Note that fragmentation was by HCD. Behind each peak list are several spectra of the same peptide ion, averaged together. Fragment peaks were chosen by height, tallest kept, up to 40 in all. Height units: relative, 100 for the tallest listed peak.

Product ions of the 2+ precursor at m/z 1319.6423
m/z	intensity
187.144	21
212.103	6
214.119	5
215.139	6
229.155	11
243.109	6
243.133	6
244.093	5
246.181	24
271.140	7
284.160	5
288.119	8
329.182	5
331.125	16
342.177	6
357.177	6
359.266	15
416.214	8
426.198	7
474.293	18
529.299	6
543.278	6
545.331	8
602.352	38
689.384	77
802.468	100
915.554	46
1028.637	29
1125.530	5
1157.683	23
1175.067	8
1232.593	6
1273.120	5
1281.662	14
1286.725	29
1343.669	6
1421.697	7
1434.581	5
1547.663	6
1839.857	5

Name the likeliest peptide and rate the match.
TICAGNVVTGEM(+15.99)C(+57.02)EELILSGADIVK - 99%

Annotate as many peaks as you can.
y2 (246.181); y3 (359.266); y4 (474.293); y5 (545.331); y6 (602.352); y7 (689.384); y8 (802.468); y9 (915.554); y10 (1028.637); y11 (1157.683); y12 (1286.725); b2 (215.139); y2-17 (229.155); a2 (187.144); internal NV (214.119); internal AGN (243.109); internal EL (243.133); internal GAD (244.093); internal GNV (271.140); internal TGE (288.119); internal LSGA (329.182); internal SGAD (331.125); internal AGNV (342.177); internal GADI (357.177)